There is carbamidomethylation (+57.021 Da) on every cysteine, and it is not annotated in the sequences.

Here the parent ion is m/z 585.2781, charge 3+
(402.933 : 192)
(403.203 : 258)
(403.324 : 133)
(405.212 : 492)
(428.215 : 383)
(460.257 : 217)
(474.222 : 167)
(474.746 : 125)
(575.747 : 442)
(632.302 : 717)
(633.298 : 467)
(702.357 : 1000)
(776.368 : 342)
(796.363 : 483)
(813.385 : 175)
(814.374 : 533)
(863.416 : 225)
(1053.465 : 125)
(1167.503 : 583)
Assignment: RTTTGDYEQDLAGGNR
Certainty: fairly confident, 90%
PTMs: none; Chemical formula: C70H112N24O29; Calculated mass: 1752.8027 Da; Intensity explained: 53%; Cleavages seen: 5 of 15; Protein match: Protein translocase subunit SecY (secY, A0A1M7D911); Protein positions: 251-266; Observed mass: 1752.812 Da; Order not fixed by the main ion series: R1-T4, G5-D6, Y7-Q9, L11-A12, G13-R16
Matched peaks:
403.20 → y(4)
428.22 → int(QDLA)
460.26 → b(4)
575.75 → b(10)-NH3^2
632.30 → b(6)
702.36 → y(7)
813.39 → y(8)-NH3
1167.50 → b(10)

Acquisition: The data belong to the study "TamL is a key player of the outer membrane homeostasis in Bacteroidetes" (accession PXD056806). This one is from Flavobacterium johnsoniae. Sample details: medium: CYE medium. Proteolytic enzyme: trypsin. The measurements were made on timsTOF Pro.